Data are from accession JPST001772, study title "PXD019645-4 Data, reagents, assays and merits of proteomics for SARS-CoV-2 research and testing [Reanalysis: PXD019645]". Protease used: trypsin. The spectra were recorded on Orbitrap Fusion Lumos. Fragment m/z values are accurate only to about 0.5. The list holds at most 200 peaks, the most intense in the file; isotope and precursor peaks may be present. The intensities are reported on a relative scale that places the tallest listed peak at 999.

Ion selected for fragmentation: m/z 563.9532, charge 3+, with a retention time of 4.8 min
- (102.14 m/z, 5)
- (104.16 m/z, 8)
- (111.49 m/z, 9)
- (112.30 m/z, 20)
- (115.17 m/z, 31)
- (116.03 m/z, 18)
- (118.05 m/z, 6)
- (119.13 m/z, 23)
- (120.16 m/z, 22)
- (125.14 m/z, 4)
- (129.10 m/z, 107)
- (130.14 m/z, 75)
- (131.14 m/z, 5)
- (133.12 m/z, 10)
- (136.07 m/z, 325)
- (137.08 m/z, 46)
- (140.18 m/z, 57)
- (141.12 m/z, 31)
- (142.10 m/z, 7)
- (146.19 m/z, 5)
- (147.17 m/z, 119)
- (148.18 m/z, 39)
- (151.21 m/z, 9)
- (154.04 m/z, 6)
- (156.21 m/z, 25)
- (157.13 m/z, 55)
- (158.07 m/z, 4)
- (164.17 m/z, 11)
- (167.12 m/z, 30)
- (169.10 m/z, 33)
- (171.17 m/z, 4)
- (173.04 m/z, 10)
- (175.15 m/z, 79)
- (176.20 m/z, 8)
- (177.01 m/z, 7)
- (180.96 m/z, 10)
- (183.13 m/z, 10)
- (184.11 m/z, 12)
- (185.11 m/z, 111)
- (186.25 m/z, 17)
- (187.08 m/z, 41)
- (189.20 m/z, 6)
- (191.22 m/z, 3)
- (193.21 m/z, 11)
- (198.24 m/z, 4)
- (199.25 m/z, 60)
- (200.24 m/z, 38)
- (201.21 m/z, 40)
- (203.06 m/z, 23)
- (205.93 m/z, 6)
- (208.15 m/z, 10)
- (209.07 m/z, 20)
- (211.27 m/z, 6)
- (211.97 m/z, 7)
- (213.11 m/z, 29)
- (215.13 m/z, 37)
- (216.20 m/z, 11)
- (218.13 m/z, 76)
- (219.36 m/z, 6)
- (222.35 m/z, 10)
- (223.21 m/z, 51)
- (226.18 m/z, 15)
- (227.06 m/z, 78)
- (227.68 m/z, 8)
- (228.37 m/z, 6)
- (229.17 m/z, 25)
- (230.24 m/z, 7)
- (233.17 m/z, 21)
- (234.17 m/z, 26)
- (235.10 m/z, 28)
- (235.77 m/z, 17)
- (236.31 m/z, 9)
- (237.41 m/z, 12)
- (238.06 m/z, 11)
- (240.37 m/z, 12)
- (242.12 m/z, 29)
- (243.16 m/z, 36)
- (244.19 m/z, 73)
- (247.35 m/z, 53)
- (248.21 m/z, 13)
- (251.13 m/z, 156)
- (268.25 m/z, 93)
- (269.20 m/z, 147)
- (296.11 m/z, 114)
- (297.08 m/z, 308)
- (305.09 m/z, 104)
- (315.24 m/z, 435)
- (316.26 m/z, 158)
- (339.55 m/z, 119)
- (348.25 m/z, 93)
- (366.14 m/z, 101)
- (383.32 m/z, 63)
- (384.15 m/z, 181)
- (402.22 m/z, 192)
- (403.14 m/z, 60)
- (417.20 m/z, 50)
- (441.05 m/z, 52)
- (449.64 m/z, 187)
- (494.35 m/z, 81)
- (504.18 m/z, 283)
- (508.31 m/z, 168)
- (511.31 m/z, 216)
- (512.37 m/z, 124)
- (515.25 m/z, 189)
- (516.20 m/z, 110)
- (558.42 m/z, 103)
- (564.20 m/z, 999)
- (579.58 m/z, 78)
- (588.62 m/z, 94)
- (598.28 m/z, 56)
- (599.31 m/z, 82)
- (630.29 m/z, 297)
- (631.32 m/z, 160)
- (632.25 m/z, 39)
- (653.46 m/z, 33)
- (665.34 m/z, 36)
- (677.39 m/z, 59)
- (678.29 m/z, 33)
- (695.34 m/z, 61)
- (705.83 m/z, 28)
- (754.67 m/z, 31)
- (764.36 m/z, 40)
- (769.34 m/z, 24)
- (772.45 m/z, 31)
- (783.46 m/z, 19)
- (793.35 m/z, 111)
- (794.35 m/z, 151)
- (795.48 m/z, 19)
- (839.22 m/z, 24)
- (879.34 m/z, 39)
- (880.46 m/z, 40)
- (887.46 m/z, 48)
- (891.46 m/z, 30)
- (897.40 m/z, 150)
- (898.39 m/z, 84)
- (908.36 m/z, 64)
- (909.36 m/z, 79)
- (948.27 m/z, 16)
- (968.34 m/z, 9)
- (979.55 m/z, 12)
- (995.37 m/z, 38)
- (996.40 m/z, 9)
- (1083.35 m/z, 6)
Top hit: KRPEPSSDYDLSPAK
Match confidence: 0.99
Monoisotopic mass: 1688.8370 Da | Mass error: +0.5 ppm | Intensity explained: 36% | Backbone bonds with an ion: 10 of 14 | Measured neutral mass: 1688.838 Da
Ions assigned: 147.17 is y1 | 218.13 is y2 | 315.24 is y3 | 402.22 is y4 | 515.25 is y5 | 630.29 is y6 | 793.35 is y7 | 908.36 is y8 | 995.37 is y9 | 511.31 is b4 | 695.34 is b6 | 897.40 is b8 | 449.64 is b8 2+ | 129.10 is y1-H2O | 297.08 is y3-H2O | 384.15 is y4-H2O | 677.39 is b6-H2O | 136.07 is imm. Y | 403.14 is y4 13C | 631.32 is y6 13C | 898.39 is b8 13C | 996.40 is y9 13C